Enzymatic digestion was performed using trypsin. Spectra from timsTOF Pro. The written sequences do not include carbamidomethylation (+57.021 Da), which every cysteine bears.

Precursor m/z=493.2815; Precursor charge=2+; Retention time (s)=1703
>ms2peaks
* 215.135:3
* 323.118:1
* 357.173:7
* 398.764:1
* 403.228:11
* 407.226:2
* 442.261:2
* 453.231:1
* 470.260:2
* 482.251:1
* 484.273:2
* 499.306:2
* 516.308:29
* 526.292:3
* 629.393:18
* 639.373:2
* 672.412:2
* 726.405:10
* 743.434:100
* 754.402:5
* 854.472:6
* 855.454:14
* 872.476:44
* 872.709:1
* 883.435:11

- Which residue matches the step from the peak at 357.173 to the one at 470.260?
  The step is 113.087; leucine or isoleucine (L/I) has residue mass 113.084 and matches it.

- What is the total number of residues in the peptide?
  It has 8 residues.

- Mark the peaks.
  743.434 (y6+), 872.476 (y7+), 516.308 (y4+), 629.393 (y5+), 855.454 (y7-NH3+), 403.228 (y3+), 726.405 (y6-NH3+), 357.173 (b3+), 854.472 (y7-H2O+), 215.135 (a2+), 470.260 (b4+), 484.273 (precursor-H2O++), 442.261 (a4+), 453.231 (b4-NH3+)

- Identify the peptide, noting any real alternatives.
  1. LENLLLDR (confidence 99%)